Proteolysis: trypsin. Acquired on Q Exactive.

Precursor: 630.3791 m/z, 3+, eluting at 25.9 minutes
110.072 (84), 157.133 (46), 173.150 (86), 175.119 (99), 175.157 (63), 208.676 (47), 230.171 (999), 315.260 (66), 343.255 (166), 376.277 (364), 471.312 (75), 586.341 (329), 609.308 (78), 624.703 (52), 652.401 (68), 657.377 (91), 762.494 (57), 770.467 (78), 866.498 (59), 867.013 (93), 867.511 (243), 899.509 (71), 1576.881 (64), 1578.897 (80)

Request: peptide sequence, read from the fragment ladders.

The 3+ precursor ion, m/z 630.3791, has neutral mass 1888.115 Da.

b ions: N-terminus first, starting mass one proton (1.007):
b1 343.255: +342.248 = L/I with the terminal +229.16
b2 471.312: +128.057 = Q
b3 586.341: +115.029 = D
b4 657.377: +71.036 = A
b5 770.467: +113.090 = L/I
b6 899.509: +129.042 = E
(MH+ - H2O) less the final b ion: 971.60 = an open gap

Reading, N- to C-terminus: (tmt)-LQDALE[971.60] (unresolved stretches are given as masses). Leu and Ile weigh the same, so both are written L.

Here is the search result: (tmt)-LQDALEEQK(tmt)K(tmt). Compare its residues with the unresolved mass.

- EQK(tmt)K(tmt): calculated 971.617, observed 971.60
Peptide mass: 1888.124 Da (calculated).

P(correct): 0.99
Fragment annotation: intact tag = 230.171; a1 = 315.260; b1 = 343.255; y1 = 376.277; b2 = 471.312; b3 = 586.341; precursor-NH3 3+ = 624.703; y7 2+ = 652.401; b4 = 657.377; b5 = 770.467; b6 = 899.509